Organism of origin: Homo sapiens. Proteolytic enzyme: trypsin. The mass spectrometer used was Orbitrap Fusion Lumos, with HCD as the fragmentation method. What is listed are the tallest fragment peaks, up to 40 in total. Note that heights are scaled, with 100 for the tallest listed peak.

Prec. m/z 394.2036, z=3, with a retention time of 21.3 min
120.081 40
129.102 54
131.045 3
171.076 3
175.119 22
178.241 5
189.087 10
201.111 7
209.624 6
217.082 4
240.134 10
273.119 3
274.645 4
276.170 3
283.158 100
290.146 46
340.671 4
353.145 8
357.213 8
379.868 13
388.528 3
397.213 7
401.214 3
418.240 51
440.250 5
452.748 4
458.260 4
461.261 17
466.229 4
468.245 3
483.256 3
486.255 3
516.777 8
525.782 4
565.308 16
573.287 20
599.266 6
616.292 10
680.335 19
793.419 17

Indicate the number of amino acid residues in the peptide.
A total of 9 residues.

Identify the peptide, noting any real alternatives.
[Carbamyl]-SEKLDFKDR
Conf.: fairly confident

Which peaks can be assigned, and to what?
immonium F	120.081
b1	131.045
y1	175.119
y3-NH3^2+	201.111
y3^2+	209.624
y2-NH3	273.119
y4-NH3^2+	274.645
internal FK	276.170
y4^2+	283.158
y2	290.146
y5^2+	340.671
internal KLD	357.213
prec-NH3^3+	388.528
y6^2+	397.213
y3-NH3	401.214
y3	418.240
y7-NH3^2+	452.748
y7^2+	461.261
b4-H2O	483.256
internal EKLD	486.255
y8-H2O^2+	516.777
y8^2+	525.782
y4	565.308
b5-NH3	599.266
b5	616.292
y5	680.335
y6	793.419

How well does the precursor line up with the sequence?
By calculation the m/z is 394.2034, which means an error of +0.5 ppm.

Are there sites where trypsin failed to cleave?
Missed cleavages: 2; C-terminal to K3 and K7.

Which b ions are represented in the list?
b1 and b5.